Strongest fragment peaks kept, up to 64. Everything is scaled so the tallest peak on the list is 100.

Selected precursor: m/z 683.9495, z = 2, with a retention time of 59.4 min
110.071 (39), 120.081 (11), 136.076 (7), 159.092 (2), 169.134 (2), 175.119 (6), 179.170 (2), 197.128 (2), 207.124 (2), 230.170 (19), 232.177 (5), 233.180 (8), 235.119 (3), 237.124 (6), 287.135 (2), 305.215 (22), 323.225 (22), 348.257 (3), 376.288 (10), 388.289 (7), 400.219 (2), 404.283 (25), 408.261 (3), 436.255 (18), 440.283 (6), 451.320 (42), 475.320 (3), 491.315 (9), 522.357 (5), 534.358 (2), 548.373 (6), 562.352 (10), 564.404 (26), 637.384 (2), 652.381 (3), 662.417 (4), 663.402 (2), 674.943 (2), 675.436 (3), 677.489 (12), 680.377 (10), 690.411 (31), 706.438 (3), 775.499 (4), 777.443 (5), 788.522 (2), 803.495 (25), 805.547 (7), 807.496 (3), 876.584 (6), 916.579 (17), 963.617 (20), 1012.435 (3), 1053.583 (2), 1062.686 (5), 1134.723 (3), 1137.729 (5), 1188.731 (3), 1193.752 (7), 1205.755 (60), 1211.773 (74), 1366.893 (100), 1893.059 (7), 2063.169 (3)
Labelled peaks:
287.135 → int SAQ
305.215 → tag ion
376.288 → a1
400.219 → int SAQI
404.283 → b1
451.320 → y1
491.315 → b2
534.358 → a3
562.352 → b3
564.404 → y2
662.417 → a4
674.943 → p-H2O^2
675.436 → p-NH3^2
677.489 → y3
690.411 → b4
775.499 → a5
788.522 → y4-NH3
803.495 → b5
805.547 → y4
876.584 → y5
916.579 → b6
963.617 → y6
1366.893 → p
Call: (tmtpro)-VSAQILK(tmtpro) 99%
Molecular formula: C50[13C]14H113N11[15N]4O16
Theoretical neutral mass: 1365.8841 Da
Mass error: +0.3 ppm
Explained intensity: 50%
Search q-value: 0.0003
Organism: Rattus norvegicus
Observed mass: 1365.884 Da
Order taken from the database: none

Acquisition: The specimen is from Rattus norvegicus. Recorded for this sample: material: hippocampus; time: young adult (8 weeks old at start); tmt mix: ethanol gavage and water gavage rats; fraction: 15. Digestion: trypsin. MS/MS acquired on Q Exactive HF.